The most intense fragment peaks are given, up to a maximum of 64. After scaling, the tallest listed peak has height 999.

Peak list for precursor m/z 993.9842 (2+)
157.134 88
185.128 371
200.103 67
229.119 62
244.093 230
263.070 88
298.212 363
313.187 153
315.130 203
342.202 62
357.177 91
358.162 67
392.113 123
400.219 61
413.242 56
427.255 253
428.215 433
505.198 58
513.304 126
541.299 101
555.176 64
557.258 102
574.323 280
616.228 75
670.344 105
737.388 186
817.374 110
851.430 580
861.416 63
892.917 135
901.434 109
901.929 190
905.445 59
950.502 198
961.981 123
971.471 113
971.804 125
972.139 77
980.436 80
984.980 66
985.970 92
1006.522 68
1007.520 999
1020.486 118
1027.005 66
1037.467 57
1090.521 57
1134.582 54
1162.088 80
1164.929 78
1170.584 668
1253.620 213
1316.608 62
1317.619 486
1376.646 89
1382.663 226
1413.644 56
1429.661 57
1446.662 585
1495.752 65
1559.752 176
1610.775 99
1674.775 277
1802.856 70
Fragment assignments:
- a2, 157.134
- b2, 185.128
- internal AQ, 200.103
- internal DL, 229.119
- internal QD, 244.093
- y2, 298.212
- b3, 313.187
- internal AQD, 315.130
- internal QDL, 357.177
- internal DLE, 358.162
- a4, 400.219
- y3, 427.255
- b4, 428.215
- internal DLEM[Oxidation], 505.198
- a5, 513.304
- b5, 541.299
- y4, 574.323
- b6, 670.344
- y5, 737.388
- b7, 817.374
- y6, 851.430
- y14-H2O++, 892.917
- y7, 950.502
- precursor-CH4SO++, 961.981
- b8, 980.436
- precursor-H2O++, 984.980
- y8, 1007.520
- b9, 1037.467
- y9, 1170.584
- y10-CH4SO, 1253.620
- y10, 1317.619
- y11-CH4SO, 1382.663
- b12, 1413.644
- y11, 1446.662
- y12-CH4SO, 1495.752
- y12, 1559.752
- y13-CH4SO, 1610.775
- y13, 1674.775
Ranked matches:
- IAQDLEM[Oxidation]YGVNYFEIR[Label:13C(6)15N(4)] [secure]
Modifications: oxidation on M7 and a heavy SILAC label on R16
Formula: C83[13C]6H133N17[15N]4O28S
Calculated mass: 1985.9432 Da
Mass error: +5.3 ppm
Share of listed intensity explained: 79%
Backbone bonds with an ion: 13 of 15
Precursor neutral mass: 1985.954 Da
Residues the ladder does not order: I1-A2, I15-R16

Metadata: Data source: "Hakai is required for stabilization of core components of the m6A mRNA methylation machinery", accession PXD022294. This sample is of Drosophila melanogaster origin. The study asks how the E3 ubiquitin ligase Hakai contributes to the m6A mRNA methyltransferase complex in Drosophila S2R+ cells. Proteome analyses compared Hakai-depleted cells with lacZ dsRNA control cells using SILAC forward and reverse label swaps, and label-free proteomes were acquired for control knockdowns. Sample details: strain: S2R+; material: cells; silac mix: Hakai knockdown (heavy) vs lacZ control knockdown (light), forward. Proteolysis was carried out with trypsin. Fragmentation: HCD; instrument: Q Exactive Plus.